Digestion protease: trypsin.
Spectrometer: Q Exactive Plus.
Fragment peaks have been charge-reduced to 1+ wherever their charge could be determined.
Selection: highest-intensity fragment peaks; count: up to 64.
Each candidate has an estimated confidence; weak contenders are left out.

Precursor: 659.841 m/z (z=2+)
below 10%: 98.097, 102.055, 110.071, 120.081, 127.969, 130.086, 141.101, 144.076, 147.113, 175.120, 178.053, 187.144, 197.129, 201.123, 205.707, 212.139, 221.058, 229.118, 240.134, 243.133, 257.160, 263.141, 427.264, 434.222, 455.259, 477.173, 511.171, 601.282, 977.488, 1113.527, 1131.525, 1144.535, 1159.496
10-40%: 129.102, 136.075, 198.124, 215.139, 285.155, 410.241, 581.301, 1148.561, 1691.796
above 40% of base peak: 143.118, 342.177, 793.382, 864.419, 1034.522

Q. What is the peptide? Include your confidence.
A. (cam)-INGIAPDTFGTR
Assignment confidence: good

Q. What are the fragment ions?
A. 120.081 [Imm-F]; 143.118 [a1]; 175.120 [y1]; 257.160 [a2]; 285.155 [b2]; 342.177 [b3]; 427.264 [a4]; 455.259 [b4]; 581.301 [y5]; 793.382 [y7]; 864.419 [y8]; 1034.522 [y10]; 1148.561 [y11]